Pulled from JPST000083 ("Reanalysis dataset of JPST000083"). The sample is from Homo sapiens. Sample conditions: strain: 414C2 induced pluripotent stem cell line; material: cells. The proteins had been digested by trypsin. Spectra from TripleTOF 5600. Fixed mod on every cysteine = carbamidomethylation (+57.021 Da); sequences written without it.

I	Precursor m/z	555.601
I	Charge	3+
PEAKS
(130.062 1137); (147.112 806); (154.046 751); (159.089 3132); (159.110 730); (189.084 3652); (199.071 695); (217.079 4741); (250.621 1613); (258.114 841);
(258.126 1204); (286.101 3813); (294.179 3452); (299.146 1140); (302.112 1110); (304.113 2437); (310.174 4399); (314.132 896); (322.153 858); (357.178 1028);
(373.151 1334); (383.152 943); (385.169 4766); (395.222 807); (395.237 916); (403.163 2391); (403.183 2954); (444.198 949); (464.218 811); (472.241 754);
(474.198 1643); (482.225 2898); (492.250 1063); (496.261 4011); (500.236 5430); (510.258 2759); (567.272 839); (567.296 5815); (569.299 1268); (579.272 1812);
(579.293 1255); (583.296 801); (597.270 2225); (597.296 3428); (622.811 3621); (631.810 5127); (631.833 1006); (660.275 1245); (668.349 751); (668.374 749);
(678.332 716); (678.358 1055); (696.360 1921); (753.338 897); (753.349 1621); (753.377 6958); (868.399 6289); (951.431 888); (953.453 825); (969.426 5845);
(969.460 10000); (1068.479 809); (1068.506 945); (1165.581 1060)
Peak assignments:
147.112  y1 +K
310.174  y2 +Y
496.261  y3 +W
567.296  y4 +A
753.377  y5 +W
868.399  y6 +D
969.460  y7 +T
1068.506  y8 +V
1165.581  y9 +P
583.296  y9^2
631.810  y10^2 +P
217.079  b2 +SE
304.113  b3 +S
403.183  b4 +V
500.236  b5 +P
597.296  b6 +P
696.360  b7 +V
951.431  y7-H2O
622.811  y10-H2O^2
199.071  b2-H2O
286.101  b3-H2O
385.169  b4-H2O
482.225  b5-H2O
579.272  b6-H2O
678.358  b7-H2O
189.084  a2
472.241  a5
258.126  internal WA
294.179  internal VPP
302.112  internal DW
373.151  internal DWA
403.163  internal TDW
474.198  internal TDWA
510.258  internal PPVTD
Likeliest peptide: SESVPPVTDWAWYK
Assignment confidence: almost certain
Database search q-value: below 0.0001
Protein's organism: Homo sapiens
Precursor neutral mass: 1663.781 Da
Order not shown by the fragments: S1-E2